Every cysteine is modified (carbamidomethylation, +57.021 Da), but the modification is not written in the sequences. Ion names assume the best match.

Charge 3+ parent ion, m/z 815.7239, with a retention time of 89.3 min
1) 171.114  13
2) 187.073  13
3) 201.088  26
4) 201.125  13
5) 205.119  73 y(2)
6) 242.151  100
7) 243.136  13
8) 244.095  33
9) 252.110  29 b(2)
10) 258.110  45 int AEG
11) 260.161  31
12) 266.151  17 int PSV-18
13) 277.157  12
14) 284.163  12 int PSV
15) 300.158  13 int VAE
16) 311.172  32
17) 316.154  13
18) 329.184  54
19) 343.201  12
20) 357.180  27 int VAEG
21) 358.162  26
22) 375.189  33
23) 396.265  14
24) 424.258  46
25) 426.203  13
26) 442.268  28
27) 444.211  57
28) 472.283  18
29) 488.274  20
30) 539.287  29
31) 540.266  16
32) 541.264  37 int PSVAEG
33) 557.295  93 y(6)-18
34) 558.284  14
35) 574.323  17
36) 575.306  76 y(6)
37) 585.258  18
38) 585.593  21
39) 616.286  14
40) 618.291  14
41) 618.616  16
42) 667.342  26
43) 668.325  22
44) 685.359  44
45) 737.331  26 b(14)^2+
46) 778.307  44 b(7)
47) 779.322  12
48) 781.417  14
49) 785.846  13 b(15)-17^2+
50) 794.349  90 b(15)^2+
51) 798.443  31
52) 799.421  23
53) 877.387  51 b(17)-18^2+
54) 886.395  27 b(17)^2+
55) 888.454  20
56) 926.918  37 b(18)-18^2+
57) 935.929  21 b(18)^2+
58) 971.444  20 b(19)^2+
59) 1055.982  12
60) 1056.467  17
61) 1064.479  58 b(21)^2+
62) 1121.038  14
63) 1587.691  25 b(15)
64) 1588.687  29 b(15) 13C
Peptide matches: {"NHCGTHAPGWLNGANPSVAEGIVS": "90%"}
Formula: C104H157N33O34S
Intensity explained: 46%
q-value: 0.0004
Protein: UMOD/GP2/OIT3-like D8C domain-containing protein (NEMVEDRAFT_v1g242253, A7S1S9)
Taxon: Nematostella vectensis
Peptide ends: one end was not made by the enzyme
Stretches of unproven order: N1-H2, C3-A7, P8-A14, P16-S17, E20-G21, V23-S24

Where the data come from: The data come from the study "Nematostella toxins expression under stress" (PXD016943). Species: Nematostella vectensis. Conditions of this sample: material: whole polyps (3 females pooled); strain: North Carolina population; treatment: control (20 °C, normal conditions). Proteolysis was carried out with trypsin. The fragmentation method was HCD, and the measurements were made on Q Exactive.